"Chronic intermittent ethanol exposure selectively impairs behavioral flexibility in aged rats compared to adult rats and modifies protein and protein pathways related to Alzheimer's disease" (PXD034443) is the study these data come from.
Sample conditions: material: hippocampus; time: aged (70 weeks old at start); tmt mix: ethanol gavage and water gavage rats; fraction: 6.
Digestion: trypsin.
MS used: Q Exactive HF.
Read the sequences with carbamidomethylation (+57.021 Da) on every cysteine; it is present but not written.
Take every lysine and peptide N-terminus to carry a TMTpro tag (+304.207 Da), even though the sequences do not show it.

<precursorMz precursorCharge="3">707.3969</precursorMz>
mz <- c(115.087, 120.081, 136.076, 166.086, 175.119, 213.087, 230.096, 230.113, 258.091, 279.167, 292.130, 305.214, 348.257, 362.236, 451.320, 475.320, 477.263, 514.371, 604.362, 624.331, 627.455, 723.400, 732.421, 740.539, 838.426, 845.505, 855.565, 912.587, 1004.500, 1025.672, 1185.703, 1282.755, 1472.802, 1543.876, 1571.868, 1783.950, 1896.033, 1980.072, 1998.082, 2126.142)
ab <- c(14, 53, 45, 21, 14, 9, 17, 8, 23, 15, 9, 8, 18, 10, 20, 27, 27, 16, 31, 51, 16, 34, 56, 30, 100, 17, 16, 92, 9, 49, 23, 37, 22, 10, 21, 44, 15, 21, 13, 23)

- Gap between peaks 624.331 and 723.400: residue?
  Observed 99.069, residue mass 99.068, matched to valine (V).

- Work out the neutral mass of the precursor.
  2119.169 Da, found by subtracting 1.00728 from the m/z and multiplying the difference by 3.

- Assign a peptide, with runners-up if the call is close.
  GDFVDPCLGDLILILR - 0.99

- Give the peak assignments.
  - 120.081: Imm-F
- 175.119: y1
- 213.087: internal DP
- 230.096: internal PC-28
- 258.091: internal PC
- 305.214: tag ion
- 362.236: b1
- 477.263: b2
- 514.371: y4
- 624.331: b3
- 627.455: y5
- 723.400: b4
- 740.539: y6
- 838.426: b5
- 855.565: y7
- 912.587: y8
- 1025.672: y9
- 1185.703: y10
- 1282.755: y11

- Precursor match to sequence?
  Error in ppm: +0.8 (calculated m/z 707.3963).

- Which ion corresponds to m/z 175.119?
  The ion y1 gives the peak at m/z 175.119; it corresponds to the last residue (R), charge 1+.

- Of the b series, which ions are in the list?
  b1, b2, b3, b4 and b5.

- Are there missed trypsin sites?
  It has none.